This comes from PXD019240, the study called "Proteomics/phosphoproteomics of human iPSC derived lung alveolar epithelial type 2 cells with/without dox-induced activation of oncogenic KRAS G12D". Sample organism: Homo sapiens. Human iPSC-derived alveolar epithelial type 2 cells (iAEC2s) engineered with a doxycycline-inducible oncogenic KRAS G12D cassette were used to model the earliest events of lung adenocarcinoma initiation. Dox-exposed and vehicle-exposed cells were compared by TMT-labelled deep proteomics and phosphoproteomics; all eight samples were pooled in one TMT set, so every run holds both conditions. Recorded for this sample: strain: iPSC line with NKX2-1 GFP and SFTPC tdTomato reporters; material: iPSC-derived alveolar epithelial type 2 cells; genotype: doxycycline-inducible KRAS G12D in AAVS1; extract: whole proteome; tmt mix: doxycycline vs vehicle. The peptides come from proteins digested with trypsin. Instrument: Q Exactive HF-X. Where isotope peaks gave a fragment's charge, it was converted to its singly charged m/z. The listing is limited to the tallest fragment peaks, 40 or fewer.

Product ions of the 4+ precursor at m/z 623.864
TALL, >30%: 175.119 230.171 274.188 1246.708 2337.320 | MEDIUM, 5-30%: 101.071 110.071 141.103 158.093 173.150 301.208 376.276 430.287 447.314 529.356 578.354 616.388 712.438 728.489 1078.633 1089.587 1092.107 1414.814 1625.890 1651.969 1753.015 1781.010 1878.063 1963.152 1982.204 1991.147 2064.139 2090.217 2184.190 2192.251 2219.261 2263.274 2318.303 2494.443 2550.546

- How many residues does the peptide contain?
  The peptide is 16 residues long.

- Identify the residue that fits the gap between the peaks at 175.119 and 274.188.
  Delta = 99.069; match: valine (V) (residue mass 99.068).

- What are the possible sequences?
  1. [TMT6plex]-AAFSK[TMT6plex]DESK[TMT6plex]EPIVEVR: very strong, 99%

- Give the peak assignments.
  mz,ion
158.093,y1-NH3
175.119,y1
230.171,cleaved tag
274.188,y2
301.208,b1
712.438,y6
1078.633,b6
1414.814,y10
1651.969,b9
1753.015,a10
1781.010,b10
1878.063,b11
1963.152,a12
1991.147,b12
2090.217,b13
2192.251,y15
2219.261,b14

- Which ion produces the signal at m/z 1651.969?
  Ion b9 is the peak at m/z 1651.969: the first 9 residues (AAFSKDESK), charge 1+.

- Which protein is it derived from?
  Neural cell adhesion molecule 1 (NCAM1, P13591), residues 777 to 792.

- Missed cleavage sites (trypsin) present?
  Cleavage did not occur after K5 and K9; the total is 2.

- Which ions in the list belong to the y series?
  y1, y2, y6, y10 and y15.